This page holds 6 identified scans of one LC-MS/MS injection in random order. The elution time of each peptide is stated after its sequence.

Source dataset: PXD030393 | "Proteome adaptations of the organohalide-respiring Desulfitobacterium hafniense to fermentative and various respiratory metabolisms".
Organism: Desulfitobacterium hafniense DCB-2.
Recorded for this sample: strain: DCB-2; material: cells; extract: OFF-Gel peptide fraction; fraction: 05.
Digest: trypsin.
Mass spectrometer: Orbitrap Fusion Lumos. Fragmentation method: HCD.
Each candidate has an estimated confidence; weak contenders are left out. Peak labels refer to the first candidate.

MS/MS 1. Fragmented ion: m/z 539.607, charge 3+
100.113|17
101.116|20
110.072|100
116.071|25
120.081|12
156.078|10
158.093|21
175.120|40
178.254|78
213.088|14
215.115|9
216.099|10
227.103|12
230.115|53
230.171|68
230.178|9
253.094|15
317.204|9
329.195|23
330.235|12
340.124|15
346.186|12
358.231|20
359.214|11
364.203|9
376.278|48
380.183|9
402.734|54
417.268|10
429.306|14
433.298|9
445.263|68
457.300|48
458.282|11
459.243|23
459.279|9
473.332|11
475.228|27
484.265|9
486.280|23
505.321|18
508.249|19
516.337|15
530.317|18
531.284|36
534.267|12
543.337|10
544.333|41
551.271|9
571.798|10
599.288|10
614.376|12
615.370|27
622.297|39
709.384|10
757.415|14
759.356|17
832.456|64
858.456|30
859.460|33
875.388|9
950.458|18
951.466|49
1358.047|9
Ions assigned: 175.12 = y1 +R, 346.19 = y3 +NG, 475.23 = y4 +E, 622.30 = y5 +F, 759.36 = y6 +H, 380.18 = y6²⁺, 317.20 = b1 +[TMT6plex]-S, 445.26 = b2 +Q, 544.33 = b3 +V, 615.37 = b4 +A, 858.46 = b6 +QD, 571.80 = b8²⁺ +HF, 158.09 = y1-NH3, 215.12 = y2-NH3, 417.27 = a2, 516.34 = a3, 110.07 = immonium H, 120.08 = immonium F, 230.17 = whole tag
Ranking:
* [TMT6plex]-SQVAQDHFENGR (confidence 0.99)
Elution time: 50.4 minutes

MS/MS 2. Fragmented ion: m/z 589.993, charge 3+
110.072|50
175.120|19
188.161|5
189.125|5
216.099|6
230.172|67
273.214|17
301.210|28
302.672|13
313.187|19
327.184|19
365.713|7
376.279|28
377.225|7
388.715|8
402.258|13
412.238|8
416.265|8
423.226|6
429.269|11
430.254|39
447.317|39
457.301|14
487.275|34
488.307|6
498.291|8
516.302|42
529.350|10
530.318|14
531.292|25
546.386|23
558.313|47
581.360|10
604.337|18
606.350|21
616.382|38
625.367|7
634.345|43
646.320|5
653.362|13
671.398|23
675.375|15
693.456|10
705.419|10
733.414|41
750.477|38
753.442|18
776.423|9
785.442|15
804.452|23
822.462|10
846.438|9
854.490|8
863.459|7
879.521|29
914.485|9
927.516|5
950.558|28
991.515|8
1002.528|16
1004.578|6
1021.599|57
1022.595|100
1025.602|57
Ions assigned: 175.12 = y1 +R, 416.27 = y3 +LQ, 529.35 = y4 +I, 616.38 = y5 +S, 753.44 = y6 +H, 377.23 = y6²⁺, 854.49 = y7 +T, 301.21 = b1 +[TMT6plex]-A, 430.25 = b2 +E, 487.28 = b3 +G, 558.31 = b4 +A, 671.40 = b5 +L, 785.44 = b6 +N, 914.49 = b7 +E, 412.24 = b2-H2O, 273.21 = a1, 402.26 = a2, 530.32 = a4, 110.07 = immonium H, 230.17 = whole tag
Ranking:
* [TMT6plex]-AEGALNETHSILQR (confidence 0.99)
Elution time: 72.4 minutes

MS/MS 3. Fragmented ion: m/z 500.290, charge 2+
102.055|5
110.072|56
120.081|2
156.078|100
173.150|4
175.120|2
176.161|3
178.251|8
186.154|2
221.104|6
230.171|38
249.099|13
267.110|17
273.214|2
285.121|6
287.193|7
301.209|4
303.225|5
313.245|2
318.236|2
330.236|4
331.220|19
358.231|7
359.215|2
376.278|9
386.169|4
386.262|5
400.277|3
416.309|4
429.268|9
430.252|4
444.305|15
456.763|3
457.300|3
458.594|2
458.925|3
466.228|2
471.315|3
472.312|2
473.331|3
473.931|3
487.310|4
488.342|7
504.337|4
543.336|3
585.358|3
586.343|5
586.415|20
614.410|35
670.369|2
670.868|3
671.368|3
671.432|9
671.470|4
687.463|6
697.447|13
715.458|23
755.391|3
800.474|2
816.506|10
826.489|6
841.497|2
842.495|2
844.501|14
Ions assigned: 156.08 = y1 +H, 285.12 = y2 +E, 386.17 = y3 +T, 287.19 = b1 +[TMT6plex]-G, 400.28 = b2 +I, 614.41 = b4 +TL, 715.46 = b5 +T, 844.50 = b6 +E, 267.11 = y2-H2O, 697.45 = b5-H2O, 826.49 = b6-H2O, 473.33 = a3, 586.42 = a4, 687.46 = a5, 816.51 = a6, 102.06 = immonium E, 110.07 = immonium H, 230.17 = whole tag
Ranking:
* [TMT6plex]-GITLTEH (confidence 0.95)
Elution time: 66.9 minutes

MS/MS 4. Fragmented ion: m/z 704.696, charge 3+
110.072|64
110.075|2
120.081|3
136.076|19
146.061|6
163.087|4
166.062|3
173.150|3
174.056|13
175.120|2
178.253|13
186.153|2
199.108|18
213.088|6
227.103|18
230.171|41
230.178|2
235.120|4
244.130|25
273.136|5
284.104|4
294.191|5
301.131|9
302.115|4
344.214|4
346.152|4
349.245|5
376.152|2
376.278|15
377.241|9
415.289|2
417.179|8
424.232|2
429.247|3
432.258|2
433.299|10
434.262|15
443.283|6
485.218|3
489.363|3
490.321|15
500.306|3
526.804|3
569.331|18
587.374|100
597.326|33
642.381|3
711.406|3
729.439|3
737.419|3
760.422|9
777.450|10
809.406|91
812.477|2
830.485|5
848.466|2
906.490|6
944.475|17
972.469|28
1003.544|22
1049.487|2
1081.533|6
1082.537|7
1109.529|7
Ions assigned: 376.28 = y1 +K[TMT6plex], 433.30 = y2 +G, 490.32 = y3 +G, 587.37 = y4 +P, 294.19 = y4²⁺, 777.45 = y5 +W[Trp->Kynurenin], 906.49 = y6 +E, 1003.54 = y7 +P, 377.24 = b1 +[TMT6plex]-F, 434.26 = b2 +G, 597.33 = b3 +Y, 809.41 = b5 +PD, 972.47 = b6 +Y, 1109.53 = b7 +H, 415.29 = y2-H2O, 760.42 = y5-NH3, 349.25 = a1, 569.33 = a3, 944.48 = a6, 1081.53 = a7, 199.11 = PE-CO internal, 213.09 = PD internal, 227.10 = PE internal, 235.12 = HP internal, 273.14 = YH-CO internal, 301.13 = YH internal, 376.15 = YPD internal, 417.18 = PEW[Trp->Kynurenin] internal, 110.07 = immonium H, 120.08 = immonium F, 136.08 = immonium Y, 230.17 = whole tag, 1082.54 = a7 M+1
Ranking:
* [TMT6plex]-FGYPDYHPEW[Trp->Kynurenin]PGGK[TMT6plex] (confidence 0.90)
Elution time: 86.3 minutes

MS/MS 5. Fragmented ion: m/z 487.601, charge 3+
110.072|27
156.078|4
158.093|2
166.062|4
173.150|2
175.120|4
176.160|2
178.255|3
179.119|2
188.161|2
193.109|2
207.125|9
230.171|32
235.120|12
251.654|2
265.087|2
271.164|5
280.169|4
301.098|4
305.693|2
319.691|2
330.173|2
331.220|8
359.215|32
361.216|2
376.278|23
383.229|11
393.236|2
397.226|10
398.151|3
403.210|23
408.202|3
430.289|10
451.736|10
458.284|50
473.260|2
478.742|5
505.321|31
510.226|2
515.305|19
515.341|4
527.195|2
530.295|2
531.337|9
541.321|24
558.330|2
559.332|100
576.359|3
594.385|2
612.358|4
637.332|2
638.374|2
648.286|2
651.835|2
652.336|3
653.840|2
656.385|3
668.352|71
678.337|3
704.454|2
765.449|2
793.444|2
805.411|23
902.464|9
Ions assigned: 376.28 = y1 +K[TMT6plex], 505.32 = y2 +E, 668.35 = y3 +M[Dioxidation], 805.41 = y4 +H, 403.21 = y4²⁺, 902.46 = y5 +P, 451.74 = y5²⁺, 359.22 = b1 +[TMT6plex]-E, 458.28 = b2 +V, 559.33 = b3 +T, 656.39 = b4 +P, 793.44 = b5 +H, 397.23 = b5²⁺, 478.74 = b6²⁺ +M[Dioxidation], 541.32 = b3-H2O, 638.37 = b4-H2O, 331.22 = a1, 430.29 = a2, 531.34 = a3, 765.45 = a5, 207.13 = PH-CO internal, 235.12 = PH internal, 301.10 = HM[Dioxidation] internal, 398.15 = PHM[Dioxidation] internal, 527.20 = PHM[Dioxidation]E internal, 110.07 = immonium H, 230.17 = whole tag
Ranking:
* [TMT6plex]-EVTPHM[Dioxidation]EK[TMT6plex] (confidence 0.90)
Elution time: 51.9 minutes

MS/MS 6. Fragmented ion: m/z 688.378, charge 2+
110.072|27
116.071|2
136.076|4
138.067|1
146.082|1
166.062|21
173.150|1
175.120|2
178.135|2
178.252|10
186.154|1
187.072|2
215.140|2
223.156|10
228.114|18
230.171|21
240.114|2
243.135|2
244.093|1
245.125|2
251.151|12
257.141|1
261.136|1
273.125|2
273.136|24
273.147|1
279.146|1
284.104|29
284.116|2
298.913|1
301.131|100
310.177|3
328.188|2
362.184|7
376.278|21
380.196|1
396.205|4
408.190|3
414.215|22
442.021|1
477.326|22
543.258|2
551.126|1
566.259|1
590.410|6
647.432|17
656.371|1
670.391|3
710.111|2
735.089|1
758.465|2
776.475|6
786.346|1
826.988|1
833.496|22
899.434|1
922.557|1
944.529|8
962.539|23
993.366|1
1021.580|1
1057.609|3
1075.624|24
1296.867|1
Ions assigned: 376.28 = y1 +K[TMT6plex], 477.33 = y2 +T, 590.41 = y3 +L, 647.43 = y4 +G, 776.48 = y5 +E, 833.50 = y6 +G, 962.54 = y7 +E, 1075.62 = y8 +L, 301.13 = b2 +YH, 414.22 = b3 +L, 543.26 = b4 +E, 786.35 = b7 +GEG, 899.43 = b8 +L, 758.47 = y5-H2O, 944.53 = y7-H2O, 1057.61 = y8-H2O, 396.21 = b3-H2O, 273.14 = a2, 187.07 = EG internal, 215.14 = LT internal, 223.16 = HL-CO internal, 243.14 = LE internal, 244.09 = GEG internal, 251.15 = HL internal, 362.18 = HLE-H2O internal, 380.20 = HLE internal, 110.07 = immonium H, 136.08 = immonium Y, 230.17 = whole tag
Ranking:
* YHLEGEGLTK[TMT6plex] (confidence 0.99)
Elution time: 63.3 minutes